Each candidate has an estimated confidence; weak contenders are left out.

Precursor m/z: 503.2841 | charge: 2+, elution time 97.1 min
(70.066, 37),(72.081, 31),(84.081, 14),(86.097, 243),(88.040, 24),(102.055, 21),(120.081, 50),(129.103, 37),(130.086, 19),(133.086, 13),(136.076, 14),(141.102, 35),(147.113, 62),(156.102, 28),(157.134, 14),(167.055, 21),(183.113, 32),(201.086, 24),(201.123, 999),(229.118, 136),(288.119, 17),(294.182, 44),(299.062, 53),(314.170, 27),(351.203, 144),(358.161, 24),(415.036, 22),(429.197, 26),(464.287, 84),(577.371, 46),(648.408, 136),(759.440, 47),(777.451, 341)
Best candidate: DIEALLGFK (99%)
Chemical formula: C47H76N10O14 | Matched intensity: 89% | Measured neutral mass: 1004.554 Da | Order not shown by the fragments: D1-I2
Peak labels:
- y1 +K, 147.113
- y2 +F, 294.182
- y3 +G, 351.203
- y4 +L, 464.287
- y5 +L, 577.371
- y6 +A, 648.408
- y7 +E, 777.451
- b2 +DI, 229.118
- b3 +E, 358.161
- b4 +A, 429.197
- y1-H2O, 129.103
- y1-NH3, 130.086
- y7-H2O, 759.440
- a1, 88.040
- a2, 201.123
- int. EA, 201.086
- int. IEA, 314.170
- imm K-NH3, 84.081
- imm L/I, 86.097
- imm E, 102.055
- imm F, 120.081

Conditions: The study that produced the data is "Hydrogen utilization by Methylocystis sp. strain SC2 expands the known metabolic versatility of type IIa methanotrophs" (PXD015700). Biological source: Methylocystis hydrogenophila. Experimental condition: strain: SC2; material: cells. Peptides were produced with trypsin as the protease. Recorded on Q Exactive.